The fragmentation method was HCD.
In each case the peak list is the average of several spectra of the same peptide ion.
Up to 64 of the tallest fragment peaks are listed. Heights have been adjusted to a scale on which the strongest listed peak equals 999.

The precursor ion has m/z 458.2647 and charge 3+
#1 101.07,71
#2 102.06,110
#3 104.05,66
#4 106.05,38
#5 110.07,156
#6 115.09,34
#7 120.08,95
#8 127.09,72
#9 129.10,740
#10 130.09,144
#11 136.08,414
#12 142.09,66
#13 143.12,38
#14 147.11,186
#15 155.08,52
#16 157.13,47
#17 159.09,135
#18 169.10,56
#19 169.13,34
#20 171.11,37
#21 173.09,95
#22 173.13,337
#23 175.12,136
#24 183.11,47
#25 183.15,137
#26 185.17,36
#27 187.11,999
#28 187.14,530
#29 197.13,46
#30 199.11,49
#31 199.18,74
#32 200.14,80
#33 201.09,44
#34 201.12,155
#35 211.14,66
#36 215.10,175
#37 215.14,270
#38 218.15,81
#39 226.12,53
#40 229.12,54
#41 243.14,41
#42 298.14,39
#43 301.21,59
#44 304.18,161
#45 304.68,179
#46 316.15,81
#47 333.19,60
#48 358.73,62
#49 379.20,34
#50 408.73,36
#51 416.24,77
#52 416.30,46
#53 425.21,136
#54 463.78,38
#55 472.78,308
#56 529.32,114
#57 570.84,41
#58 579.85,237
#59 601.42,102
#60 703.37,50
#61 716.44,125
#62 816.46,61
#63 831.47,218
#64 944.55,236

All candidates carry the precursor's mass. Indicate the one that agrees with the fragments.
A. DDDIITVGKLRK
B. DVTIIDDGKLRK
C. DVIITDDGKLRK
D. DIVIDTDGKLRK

The answer is DVTIIDDGKLRK, option B. Matches (b and y ions) = 4 for A, 14 for B, 10 for C and 7 for D.

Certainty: 0.99
Explained peaks: y1-18 129.10, y1-17 130.09, y1 147.11, a2 187.11, y3-17(2+) 200.14, b2 215.10, b3-18 298.14, y5(2+) 301.21, b3 316.15, y6(2+) 358.73, y7(2+) 416.24, y3 416.30, y8-18(2+) 463.78, y8(2+) 472.78, y9(2+) 529.32, y10-18(2+) 570.84, y10(2+) 579.85, y5 601.42, y6 716.44, y7 831.47, y8 944.55